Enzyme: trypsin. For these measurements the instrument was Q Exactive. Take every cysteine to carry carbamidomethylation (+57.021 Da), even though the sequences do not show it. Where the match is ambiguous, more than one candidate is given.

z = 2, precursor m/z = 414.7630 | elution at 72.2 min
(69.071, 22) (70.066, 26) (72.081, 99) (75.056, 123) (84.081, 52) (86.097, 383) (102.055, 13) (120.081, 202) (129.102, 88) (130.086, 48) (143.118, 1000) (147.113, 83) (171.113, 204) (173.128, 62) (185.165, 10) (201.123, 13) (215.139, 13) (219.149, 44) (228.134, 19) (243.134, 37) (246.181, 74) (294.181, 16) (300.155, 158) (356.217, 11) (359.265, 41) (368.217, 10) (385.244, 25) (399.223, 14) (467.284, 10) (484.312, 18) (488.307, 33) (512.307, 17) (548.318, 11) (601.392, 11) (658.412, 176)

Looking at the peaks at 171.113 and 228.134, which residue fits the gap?
It works out to 57.021, which fits glycine (G) (residue mass 57.021).

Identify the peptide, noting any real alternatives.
{"GIGLELVK": 0.95}

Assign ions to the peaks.
immonium V: 72.081
immonium K-NH3: 84.081
immonium L/I: 86.097
immonium E: 102.055
y1-H2O: 129.102
y1-NH3: 130.086
a2: 143.118
y1: 147.113
b2: 171.113
internal LE-CO: 215.139
b3: 228.134
internal LE: 243.134
y2: 246.181
internal GLE: 300.155
internal LEL: 356.217
y3: 359.265
y4: 488.307
y5: 601.392
y6: 658.412

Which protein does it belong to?
C-factor (zgc:158868, A0A8P4FXY7), residues 17 to 24.

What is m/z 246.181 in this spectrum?
Ion: y2. m/z: 246.181. Corresponds to the last 2 residues (VK), charge 1+.

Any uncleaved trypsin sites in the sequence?
There are none.

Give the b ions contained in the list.
b2 and b3.